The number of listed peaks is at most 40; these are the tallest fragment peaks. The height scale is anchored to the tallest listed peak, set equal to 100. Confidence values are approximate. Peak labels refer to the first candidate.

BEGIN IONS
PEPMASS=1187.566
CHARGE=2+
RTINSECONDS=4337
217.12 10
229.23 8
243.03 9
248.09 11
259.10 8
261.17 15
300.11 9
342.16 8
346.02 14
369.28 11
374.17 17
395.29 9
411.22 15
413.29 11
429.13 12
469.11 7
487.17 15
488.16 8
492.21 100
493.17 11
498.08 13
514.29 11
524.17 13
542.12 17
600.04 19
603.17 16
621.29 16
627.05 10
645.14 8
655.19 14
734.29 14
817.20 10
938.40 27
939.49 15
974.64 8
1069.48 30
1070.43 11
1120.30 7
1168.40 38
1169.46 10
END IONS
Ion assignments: 492.21 -> y4, 1168.40 -> y10, 1069.48 -> y9, 938.40 -> y8, 621.29 -> y5, 603.17 -> y5-18, 939.49 -> y8 M+1, 734.29 -> y6, 498.08 -> b5-18, 248.09 -> y2, 493.17 -> y4 M+1, 1070.43 -> y9 M+1, 817.20 -> b8, 1169.46 -> y10 M+1, 395.29 -> y3, 645.14 -> b6
Rank 1: GISEEEATEM[+15.9949]IVMGFIEPFTK
Confidence: 98%
Chemical formula: C105H164N22O36S2; Intensity explained: 55%; Bonds covered: 10 of 20; From protein: Iron-sulfur cluster assembly protein SufB (sufB, O32162); Position in protein: 422-442; Taxon: Bacillus subtilis; Order not fixed by the main ion series: G1-E6, A7-T8, E9-I11, G14-F15, T20-K21

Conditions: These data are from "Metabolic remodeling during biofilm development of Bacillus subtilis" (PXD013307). The sample originates from Bacillus subtilis subsp. subtilis NCIB 3610 = ATCC 6051 = DSM 10. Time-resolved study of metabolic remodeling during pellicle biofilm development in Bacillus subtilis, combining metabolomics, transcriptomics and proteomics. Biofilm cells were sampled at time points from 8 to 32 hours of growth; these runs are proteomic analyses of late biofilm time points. Experimental condition: strain: NCIB 3610; material: pellicle biofilm cells; time: 28 h. Protease used: trypsin. Fragmented using HCD. Fragments were measured at unit resolution, so match them within 0.5 m/z.